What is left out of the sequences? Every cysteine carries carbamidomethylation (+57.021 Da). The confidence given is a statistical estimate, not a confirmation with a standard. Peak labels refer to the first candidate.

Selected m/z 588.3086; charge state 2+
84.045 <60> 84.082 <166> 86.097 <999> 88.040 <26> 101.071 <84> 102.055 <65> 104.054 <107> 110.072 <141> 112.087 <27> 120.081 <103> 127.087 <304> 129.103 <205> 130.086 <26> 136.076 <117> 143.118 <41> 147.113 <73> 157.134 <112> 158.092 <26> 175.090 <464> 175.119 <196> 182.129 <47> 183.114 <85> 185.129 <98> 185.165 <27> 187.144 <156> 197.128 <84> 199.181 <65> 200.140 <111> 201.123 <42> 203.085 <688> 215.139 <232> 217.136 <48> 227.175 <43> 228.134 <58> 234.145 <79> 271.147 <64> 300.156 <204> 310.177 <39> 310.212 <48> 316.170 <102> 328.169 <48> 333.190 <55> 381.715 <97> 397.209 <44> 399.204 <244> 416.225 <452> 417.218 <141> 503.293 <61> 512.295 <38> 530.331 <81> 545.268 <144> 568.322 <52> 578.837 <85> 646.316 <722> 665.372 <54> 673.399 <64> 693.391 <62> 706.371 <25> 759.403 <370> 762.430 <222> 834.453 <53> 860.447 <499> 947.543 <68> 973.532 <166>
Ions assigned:
175.119 y1
416.225 y4
545.268 y5
646.316 y6
759.403 y7
860.447 y8
973.532 y9
203.085 b2
316.170 b3
417.218 b4
158.092 y1-NH3
399.204 b4-H2O
512.295 b5-H2O
175.090 a2
187.144 LT-CO internal
197.128 LT-H2O internal
215.139 LT internal
84.045 E-H2O immonium
86.097 L/I immonium
102.055 E immonium
104.054 M immonium
112.087 R-NH3 immonium
Assignment: AMLTITEPSGR
Confidence: 99%
Modified residues: none | Error: +0.9 ppm | Bonds covered: 7 of 10 | Source protein: Oxidoreductase molybdopterin-binding domain-containing protein (Pden_4742, A1BBA9) | Measured neutral mass: 1174.603 Da

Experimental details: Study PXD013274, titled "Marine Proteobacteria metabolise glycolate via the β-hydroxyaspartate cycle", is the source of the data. The sample is from Paracoccus denitrificans PD1222. Experimental condition: strain: PD1222; material: cells; time: mid-exponential phase; extract: SDS lysate, tryptic peptides (SP3). Protease: trypsin. The mass spectrometer was Q Exactive.